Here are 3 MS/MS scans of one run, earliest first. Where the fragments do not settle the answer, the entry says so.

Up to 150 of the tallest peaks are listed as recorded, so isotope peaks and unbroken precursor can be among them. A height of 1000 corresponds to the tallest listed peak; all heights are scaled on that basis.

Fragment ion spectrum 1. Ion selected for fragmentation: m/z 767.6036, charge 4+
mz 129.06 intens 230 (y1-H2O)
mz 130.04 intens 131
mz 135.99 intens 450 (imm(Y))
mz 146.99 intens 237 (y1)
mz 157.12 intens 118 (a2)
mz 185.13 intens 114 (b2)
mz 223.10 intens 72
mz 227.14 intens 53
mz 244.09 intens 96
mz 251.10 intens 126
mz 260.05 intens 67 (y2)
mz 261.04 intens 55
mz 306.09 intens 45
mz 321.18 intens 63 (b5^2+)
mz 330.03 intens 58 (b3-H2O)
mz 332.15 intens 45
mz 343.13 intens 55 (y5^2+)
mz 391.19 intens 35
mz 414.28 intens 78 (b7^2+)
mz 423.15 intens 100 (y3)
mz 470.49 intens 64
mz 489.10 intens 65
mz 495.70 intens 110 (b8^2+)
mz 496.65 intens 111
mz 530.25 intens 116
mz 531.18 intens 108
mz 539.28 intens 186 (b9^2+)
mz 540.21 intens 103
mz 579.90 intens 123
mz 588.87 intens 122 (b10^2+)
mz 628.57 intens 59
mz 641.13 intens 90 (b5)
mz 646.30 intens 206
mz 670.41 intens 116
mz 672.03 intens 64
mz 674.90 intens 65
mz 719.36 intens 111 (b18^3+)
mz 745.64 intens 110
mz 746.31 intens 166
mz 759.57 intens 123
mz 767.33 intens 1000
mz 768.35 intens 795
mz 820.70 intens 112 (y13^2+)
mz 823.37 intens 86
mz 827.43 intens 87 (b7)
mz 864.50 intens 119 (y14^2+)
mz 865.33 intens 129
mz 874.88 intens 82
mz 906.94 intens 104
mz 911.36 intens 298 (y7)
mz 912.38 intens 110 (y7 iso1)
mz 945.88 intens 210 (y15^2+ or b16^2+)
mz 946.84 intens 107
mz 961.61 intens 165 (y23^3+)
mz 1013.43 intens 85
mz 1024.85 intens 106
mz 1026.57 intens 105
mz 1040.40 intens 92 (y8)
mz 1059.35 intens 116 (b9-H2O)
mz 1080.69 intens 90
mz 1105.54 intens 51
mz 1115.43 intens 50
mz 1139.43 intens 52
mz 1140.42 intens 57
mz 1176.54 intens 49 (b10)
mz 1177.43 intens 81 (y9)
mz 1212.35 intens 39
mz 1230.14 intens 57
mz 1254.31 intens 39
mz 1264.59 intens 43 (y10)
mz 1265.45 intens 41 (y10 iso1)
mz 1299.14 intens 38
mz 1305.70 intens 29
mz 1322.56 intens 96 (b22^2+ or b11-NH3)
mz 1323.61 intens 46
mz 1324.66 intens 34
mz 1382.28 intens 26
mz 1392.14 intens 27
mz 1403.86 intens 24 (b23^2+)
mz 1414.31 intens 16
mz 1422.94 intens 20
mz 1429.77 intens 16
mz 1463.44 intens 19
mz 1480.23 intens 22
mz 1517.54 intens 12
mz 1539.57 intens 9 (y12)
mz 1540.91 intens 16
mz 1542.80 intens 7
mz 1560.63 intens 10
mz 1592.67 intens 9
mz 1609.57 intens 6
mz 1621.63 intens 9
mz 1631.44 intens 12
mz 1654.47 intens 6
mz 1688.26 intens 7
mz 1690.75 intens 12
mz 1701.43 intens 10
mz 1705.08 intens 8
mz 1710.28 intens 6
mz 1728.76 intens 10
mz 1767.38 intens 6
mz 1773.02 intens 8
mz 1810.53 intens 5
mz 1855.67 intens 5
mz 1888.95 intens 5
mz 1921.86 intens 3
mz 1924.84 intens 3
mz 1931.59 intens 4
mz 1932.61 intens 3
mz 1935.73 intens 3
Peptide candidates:
#1 SPYHRGEYSVYSTFQSHEPEFDYLK via the M+1 peak (99%)
Calculated monoisotopic mass: 3065.3832 Da; Matched intensity: 40%; Precursor neutral mass: 3066.385 Da (M+1 peak); Order not fixed by the main ion series: S1-P2, Y3-R5, G6-E7, F14-Q15, P19-E20, F21-D22

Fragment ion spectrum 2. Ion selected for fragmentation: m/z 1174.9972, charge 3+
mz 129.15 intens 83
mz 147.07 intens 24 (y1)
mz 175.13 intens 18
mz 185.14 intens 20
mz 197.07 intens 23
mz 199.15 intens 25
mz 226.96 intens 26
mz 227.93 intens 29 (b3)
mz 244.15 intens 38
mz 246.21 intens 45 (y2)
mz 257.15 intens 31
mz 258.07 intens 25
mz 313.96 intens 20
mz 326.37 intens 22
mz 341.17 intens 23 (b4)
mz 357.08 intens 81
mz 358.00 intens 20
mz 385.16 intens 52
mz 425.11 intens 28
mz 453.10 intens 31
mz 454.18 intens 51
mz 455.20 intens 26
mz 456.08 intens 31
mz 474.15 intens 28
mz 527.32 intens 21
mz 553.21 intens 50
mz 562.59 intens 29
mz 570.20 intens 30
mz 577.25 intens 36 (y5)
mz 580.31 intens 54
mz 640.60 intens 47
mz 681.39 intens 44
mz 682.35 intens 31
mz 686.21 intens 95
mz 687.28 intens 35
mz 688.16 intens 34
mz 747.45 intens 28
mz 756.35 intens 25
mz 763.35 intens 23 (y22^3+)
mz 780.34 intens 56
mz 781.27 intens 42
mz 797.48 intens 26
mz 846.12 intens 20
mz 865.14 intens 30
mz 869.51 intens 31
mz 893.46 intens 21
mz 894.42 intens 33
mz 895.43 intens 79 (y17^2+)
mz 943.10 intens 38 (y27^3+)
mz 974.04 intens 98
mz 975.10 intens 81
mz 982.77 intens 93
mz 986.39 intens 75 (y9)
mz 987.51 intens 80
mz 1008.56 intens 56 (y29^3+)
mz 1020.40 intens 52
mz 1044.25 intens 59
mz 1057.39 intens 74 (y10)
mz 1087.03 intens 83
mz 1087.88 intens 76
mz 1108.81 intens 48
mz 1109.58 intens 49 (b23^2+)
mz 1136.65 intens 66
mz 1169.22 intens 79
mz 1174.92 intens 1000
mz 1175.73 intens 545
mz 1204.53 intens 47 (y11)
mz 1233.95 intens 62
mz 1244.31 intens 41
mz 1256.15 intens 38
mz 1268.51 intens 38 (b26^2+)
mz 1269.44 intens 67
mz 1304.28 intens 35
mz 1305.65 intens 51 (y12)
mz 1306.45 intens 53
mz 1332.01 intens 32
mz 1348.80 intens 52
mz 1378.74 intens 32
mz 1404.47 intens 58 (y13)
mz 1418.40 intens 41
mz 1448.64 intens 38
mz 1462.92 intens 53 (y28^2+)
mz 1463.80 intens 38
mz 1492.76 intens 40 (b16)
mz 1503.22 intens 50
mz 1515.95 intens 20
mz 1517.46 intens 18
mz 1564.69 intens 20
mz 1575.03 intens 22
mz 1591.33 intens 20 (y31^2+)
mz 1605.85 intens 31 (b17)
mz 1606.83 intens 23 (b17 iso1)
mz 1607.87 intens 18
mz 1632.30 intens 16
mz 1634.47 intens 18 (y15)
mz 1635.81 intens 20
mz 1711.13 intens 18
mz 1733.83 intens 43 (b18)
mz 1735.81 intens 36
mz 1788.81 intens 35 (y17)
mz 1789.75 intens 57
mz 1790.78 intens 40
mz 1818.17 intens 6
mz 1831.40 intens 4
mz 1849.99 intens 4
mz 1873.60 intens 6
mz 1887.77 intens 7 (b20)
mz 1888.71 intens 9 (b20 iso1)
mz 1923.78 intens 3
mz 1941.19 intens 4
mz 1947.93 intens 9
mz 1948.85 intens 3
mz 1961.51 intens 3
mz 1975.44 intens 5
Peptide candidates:
#1 IGGIGTVPVGRVETGVIKPGMVVTFAPVNVTTEVK via the M+1 peak (45%)
#2 IGGIGTVPVGRVETGVLKPGMVVTFAPVNVTTEVK via the M+1 peak (45%)
The I/L forms fit the peaks equally well.
Precursor neutral mass: 3521.970 Da (M+1 peak)

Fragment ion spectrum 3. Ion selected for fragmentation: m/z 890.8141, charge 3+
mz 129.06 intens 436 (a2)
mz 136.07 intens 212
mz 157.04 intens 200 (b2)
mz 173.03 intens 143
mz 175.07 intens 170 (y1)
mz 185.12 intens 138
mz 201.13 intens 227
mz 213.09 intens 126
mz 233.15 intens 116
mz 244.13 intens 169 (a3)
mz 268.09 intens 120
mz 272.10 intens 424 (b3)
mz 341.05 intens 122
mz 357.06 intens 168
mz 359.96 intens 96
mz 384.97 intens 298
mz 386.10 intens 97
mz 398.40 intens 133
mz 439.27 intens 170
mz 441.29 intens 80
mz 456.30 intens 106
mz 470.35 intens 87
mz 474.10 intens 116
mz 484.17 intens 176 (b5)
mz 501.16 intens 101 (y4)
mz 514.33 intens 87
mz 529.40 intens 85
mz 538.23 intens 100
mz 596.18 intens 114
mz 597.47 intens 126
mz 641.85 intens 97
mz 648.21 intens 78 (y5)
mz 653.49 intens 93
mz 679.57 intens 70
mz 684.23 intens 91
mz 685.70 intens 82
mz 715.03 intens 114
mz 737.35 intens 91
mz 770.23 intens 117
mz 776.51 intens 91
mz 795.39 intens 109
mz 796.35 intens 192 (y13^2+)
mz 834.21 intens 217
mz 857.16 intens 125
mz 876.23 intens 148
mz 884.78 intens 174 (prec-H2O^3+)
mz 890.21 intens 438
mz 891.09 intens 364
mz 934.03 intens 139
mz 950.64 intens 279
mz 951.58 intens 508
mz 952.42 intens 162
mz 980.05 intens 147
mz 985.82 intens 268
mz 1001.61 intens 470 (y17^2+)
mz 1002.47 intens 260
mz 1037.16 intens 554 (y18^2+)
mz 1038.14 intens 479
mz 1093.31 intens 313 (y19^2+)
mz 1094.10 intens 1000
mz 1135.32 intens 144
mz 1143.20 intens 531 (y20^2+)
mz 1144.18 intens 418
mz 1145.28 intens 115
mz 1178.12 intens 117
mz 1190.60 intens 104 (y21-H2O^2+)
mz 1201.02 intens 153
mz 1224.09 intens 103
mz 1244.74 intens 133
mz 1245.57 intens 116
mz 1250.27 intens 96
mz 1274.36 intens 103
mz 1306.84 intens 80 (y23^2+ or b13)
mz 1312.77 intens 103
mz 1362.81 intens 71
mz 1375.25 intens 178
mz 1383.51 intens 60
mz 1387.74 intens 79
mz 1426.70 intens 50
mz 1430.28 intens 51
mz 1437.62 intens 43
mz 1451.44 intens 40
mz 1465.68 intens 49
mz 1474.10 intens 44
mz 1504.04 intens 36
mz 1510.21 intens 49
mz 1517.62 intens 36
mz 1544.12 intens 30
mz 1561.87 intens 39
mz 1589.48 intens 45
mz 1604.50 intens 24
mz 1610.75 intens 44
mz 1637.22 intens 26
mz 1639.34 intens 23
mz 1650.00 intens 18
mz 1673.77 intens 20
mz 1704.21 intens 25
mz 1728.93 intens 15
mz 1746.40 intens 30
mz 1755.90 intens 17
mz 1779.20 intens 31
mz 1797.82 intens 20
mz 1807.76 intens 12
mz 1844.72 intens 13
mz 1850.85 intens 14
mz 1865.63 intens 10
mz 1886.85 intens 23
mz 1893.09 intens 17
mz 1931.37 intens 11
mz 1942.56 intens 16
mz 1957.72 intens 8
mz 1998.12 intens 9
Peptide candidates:
#1 GVDIVIATPGRLNDLQMNNFVNLR via the M+1 peak (98%)
Calculated monoisotopic mass: 2668.4119 Da; Matched intensity: 27%; Precursor neutral mass: 2669.420 Da (M+1 peak); Order not fixed by the main ion series: G1-V2, T8-R11, L12-N19, V21-L23

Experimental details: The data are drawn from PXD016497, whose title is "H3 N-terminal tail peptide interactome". Species sampled: Xenopus laevis. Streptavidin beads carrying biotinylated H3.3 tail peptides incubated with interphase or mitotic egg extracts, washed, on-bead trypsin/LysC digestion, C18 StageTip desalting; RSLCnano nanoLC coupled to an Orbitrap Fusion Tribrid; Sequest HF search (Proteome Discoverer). Sample conditions: material: egg extract; extract: biotinylated H3.3 N-terminal tail peptide pull-down, streptavidin beads. The peptides result from digestion with trypsin. Fragmentation by HCD. Fragment m/z values are accurate only to about 0.5.